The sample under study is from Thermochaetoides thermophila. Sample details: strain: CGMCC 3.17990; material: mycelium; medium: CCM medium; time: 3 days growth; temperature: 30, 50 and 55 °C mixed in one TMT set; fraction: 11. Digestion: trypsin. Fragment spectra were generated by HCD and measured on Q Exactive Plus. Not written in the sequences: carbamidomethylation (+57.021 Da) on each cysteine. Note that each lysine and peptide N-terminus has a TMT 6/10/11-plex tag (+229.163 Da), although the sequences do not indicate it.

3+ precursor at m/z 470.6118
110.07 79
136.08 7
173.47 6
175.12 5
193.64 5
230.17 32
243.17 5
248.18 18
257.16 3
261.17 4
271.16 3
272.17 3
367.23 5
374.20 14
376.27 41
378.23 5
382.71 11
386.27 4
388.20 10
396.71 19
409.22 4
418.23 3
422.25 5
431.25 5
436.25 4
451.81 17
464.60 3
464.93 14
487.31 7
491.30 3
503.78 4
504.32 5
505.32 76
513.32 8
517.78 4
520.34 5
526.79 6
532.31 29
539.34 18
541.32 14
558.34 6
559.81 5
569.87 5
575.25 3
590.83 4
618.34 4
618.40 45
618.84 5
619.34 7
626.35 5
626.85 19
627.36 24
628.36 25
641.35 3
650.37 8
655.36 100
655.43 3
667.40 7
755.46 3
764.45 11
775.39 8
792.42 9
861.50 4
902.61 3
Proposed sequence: RYPPQYK (prob. 0.99)
Modifications: only the fixed ones
Molecular formula: C61[13C]8H106N14[15N]2O15
Error: -6.9 ppm
Matched intensity: 23%
Bonds covered: 6 of 6
From protein: Uncharacterized protein (CTHT_0052320, G0SDM6)
Residues the ladder does not order: none
What each peak is:
y1	376.27
whole tag	230.17
b2-NH3	532.31
y2	539.34
precursor-NH3 3+	464.93
y4	764.45
y3-NH3	650.37
y3	667.40
Y immonium	136.08
b1 2+	193.64
y5 2+	431.25
b1	386.27
y5	861.50
b5 2+	436.25